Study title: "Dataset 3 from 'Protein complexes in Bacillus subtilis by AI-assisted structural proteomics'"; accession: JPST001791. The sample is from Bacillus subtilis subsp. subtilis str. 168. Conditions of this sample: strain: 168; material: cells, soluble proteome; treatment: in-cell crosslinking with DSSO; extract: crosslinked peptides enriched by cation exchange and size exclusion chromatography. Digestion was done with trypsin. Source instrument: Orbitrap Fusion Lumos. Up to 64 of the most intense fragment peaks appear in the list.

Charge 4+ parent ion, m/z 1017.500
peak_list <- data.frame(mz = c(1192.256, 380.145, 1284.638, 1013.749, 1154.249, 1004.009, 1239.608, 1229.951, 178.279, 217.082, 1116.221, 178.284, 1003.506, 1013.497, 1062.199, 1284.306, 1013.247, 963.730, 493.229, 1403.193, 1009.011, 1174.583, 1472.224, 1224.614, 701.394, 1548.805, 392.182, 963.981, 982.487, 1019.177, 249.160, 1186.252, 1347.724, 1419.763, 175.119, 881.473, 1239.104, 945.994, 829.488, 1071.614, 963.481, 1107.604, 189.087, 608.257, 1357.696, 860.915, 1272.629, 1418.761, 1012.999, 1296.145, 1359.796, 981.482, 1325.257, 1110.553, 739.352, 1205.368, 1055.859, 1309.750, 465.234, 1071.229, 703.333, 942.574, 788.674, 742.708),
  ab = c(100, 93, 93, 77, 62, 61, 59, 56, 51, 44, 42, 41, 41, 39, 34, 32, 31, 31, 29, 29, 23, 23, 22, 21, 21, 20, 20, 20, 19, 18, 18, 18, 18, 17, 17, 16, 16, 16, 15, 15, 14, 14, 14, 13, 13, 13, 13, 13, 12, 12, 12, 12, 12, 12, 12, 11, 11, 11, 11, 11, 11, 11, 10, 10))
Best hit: TDYIDLYQLHGGTIEDNIDETIEAFEELKQEGVIR (confidence 99%)
Matched intensity: 67%; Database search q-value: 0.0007; Protein match: Uncharacterized oxidoreductase YqkF (yqkF, P54569); Residues: 110-144; Observed mass: 4065.971 Da; Order not fixed by the main ion series: T1-D2, Y7-Q8, G11-T13, D16-I18, T21-E23, F25-E26, Q30-I34
Annotated peaks:
y1+: 175.119
y6+: 701.394
y7+: 829.488
y8+: 942.574
y9+: 1071.614
y11+: 1347.724
y12+: 1418.761
y15++: 881.473
y16++: 945.994
y17++: 1003.506
y20++: 1174.583
y21++: 1239.104
y25++: 1403.193
y26+++: 981.482
y27+++: 1019.177
y29+++: 1116.221
y31+++: 1192.256
y32+++: 1229.951
y33+++: 1284.306
y33++++: 963.481
b2+: 217.082
b3+: 380.145
b4+: 493.229
b5+: 608.257
b13++: 739.352
b6-H2O+: 703.333
a2+: 189.087
a4+: 465.234
parent-H2O++++: 1012.999
parent-NH3++++: 1013.247
int(DYI): 392.182
y33++++ isotope: 963.730
y33++++ 2nd isotope: 963.981
y17++ isotope: 1004.009
parent-NH3++++ isotope: 1013.497
parent-NH3++++ 2nd isotope: 1013.749
y33+++ isotope: 1284.638
y12+ isotope: 1419.763